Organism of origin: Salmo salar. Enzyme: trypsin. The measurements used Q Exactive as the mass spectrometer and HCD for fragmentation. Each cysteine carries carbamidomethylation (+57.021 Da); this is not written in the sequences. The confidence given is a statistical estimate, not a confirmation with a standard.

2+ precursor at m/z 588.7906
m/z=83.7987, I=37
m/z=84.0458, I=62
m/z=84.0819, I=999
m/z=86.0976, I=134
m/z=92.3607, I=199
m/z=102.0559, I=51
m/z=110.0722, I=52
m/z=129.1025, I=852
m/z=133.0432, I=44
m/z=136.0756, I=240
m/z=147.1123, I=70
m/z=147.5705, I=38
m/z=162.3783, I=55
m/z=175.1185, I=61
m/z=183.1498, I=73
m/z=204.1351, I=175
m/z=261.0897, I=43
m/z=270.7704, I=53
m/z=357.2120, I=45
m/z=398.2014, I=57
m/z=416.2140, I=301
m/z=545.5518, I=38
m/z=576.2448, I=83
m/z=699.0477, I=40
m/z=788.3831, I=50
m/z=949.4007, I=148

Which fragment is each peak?
147.1123 y_1 +K, 204.1351 y_2 +G, 416.2140 y_4 +PD, 576.2448 y_5 +C, 949.4007 y_8 +EML, 357.2120 b_3 +KVE, 129.1025 y_1-H2O, 398.2014 y_4-H2O, 84.0819 immonium K-NH3, 86.0976 immonium L/I, 102.0559 immonium E, 133.0432 immonium C(cam)

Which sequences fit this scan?
KVEMLCPDGK
Match probability: 0.99
Next best: none

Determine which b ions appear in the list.
b3.

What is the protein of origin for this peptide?
Mucin-5AC-like (LOC106598357, A0ABM3E984), residues 2386 to 2395; the same sequence is also encoded elsewhere (other genes: 4).